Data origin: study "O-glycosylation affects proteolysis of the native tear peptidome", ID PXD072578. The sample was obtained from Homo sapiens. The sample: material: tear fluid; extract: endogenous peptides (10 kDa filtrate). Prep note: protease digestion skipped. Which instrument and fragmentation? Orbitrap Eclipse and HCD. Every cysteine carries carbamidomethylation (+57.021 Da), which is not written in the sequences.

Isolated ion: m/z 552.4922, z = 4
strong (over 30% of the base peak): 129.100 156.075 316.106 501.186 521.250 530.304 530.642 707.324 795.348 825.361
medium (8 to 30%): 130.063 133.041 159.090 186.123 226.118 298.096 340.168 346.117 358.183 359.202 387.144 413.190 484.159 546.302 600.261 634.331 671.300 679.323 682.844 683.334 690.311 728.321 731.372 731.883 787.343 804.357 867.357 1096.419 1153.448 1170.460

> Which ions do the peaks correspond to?
ion	m/z
y1	156.08
imm. W	159.09
GK internal	186.12
PGA internal	226.12
y2-H2O	298.10
y2	316.11
b3-H2O	340.17
NAC internal	346.12
b3	358.18
y3	387.14
y8²⁺	413.19
y4-NH3	484.16
y4	501.19
b4	521.25
y5	600.26
y6	671.30
b5-NH3	690.31
b5	707.32
y7	728.32
b14-H2O²⁺	795.35
b14²⁺	804.36
y8	825.36
b6	867.36
b8	1096.42
b9	1153.45

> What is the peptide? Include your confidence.
NSRYWCNDGKTPGAVNACH
Conf.: high, 99%